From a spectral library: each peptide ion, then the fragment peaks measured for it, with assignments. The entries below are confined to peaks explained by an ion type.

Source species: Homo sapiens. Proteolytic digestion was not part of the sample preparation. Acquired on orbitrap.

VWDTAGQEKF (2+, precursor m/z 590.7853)
120.081:42 = imm(F)
159.092:100 = imm(W)
166.086:13 = y1
257.125:23 = int(AGQ)
258.160:92 = a2
286.156:25 = b2
294.181:46 = y2
315.130:21 = int(GQE)
345.141:14 = int(DTAG)
405.212:13 = y3-H2O
423.225:19 = y3
608.303:34 = y5
679.341:34 = y6
780.390:25 = y7
877.402:17 = y8-H2O
895.416:59 = y8
1081.494:15 = y9
Probability: 99%

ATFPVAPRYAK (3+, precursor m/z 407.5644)
120.081:100 = imm(F)
129.102:35 = y1-H2O
136.076:62 = imm(Y)
145.097:18 = a2
147.113:8 = y1
155.081:7 = b2-H2O
169.134:44 = int(PV-CO)
173.092:8 = b2
197.129:19 = int(PV)
217.134:5 = int(FP-CO)
245.129:4 = int(FP)
268.166:5 = int(PVA)
617.340:8 = y5-NH3
634.367:43 = y5
688.377:7 = y6-NH3
705.405:91 = y6
787.447:4 = y7-NH3
804.473:68 = y7
901.526:46 = y8
Probability: 99%

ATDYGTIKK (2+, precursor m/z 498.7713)
129.102:100 = y1-H2O
130.086:19 = y1-NH3
136.076:26 = imm(Y)
145.097:58 = a2
147.113:30 = y1
155.081:23 = b2-H2O
173.092:24 = b2
257.198:7 = y2-H2O
270.109:20 = b3-H2O
275.208:35 = y2
288.120:8 = b3
304.129:12 = int(YGT-H2O)
322.140:10 = int(YGT)
388.292:8 = y3
437.167:19 = int(TDYG)
489.339:8 = y4
546.361:30 = y5
709.425:58 = y6
824.452:63 = y7
925.496:7 = y8
Probability: 99%

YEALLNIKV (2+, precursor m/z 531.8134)
136.076:100 = imm(Y)
157.134:4 = int(AL-CO)
173.092:1 = int(EA-CO)
185.128:5 = int(AL)
199.181:2 = int(LL-CO)
200.139:7 = int(LN-CO)
201.087:3 = int(EA)
227.175:2 = int(LL)
228.134:14 = int(LN)
229.155:2 = y2-NH3
242.187:4 = int(IK)
246.181:14 = y2
265.119:35 = a2
293.114:21 = b2
298.212:4 = int(ALL)
314.172:5 = int(EAL)
341.219:10 = int(LLN)
359.266:3 = y3
364.151:9 = b3
412.256:11 = int(ALLN)
427.255:2 = int(EALL)
449.240:1 = a4
456.282:2 = y4-NH3
473.309:4 = y4
477.236:1 = b4
586.393:6 = y5
699.478:2 = y6
770.514:7 = y7
899.556:4 = y8
Probability: 99%